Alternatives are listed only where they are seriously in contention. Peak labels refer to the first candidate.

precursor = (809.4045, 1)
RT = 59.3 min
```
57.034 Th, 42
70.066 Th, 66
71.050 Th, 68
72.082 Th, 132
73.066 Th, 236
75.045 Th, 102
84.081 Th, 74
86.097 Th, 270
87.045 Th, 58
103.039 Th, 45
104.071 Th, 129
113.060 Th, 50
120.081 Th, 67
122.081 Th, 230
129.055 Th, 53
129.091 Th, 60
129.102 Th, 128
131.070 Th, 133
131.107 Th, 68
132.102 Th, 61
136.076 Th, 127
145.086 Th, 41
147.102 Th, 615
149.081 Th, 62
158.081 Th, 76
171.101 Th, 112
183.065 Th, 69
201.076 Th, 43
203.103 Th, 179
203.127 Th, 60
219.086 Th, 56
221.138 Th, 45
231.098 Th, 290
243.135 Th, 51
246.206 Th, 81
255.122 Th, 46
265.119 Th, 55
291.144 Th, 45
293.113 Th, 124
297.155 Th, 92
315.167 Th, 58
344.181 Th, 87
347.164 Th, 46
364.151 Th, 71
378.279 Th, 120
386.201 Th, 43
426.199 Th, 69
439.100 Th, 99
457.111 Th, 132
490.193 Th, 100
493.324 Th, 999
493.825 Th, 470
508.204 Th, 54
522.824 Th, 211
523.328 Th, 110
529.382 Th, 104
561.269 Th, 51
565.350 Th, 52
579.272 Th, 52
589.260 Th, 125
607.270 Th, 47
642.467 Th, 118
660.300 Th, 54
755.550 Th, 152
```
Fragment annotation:
imm. V	72.08
imm. L/I	86.10
y1+	132.10
imm. Y	136.08
a2+	265.12
b2+	293.11
b3+	364.15
b5-H2O+	490.19
b5+	508.20
b6-H2O+	589.26
b6+	607.27
b7-H2O+	660.30
Leading candidate: YEAGSVAL (high, 99%)
Modifications: none; Elemental formula: C36H56N8O13; Backbone bonds with an ion: 5 of 7; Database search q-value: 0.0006; Measured neutral mass: 808.397 Da; Order taken from the database: Y1-E2, G4-S5

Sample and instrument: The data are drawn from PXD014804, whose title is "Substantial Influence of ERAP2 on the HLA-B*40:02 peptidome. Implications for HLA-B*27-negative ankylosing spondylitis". Material from Homo sapiens was analysed. The sample: strain: HMy2.C1R transfected with HLA-B*40:02; material: B lymphoblastoid cells; extract: HLA class I-bound peptides (W6/32 immunoaffinity, acid elution). The peptides under study were measured in the absence of a protease digestion step. Acquisition details: instrument Q Exactive, fragmentation HCD.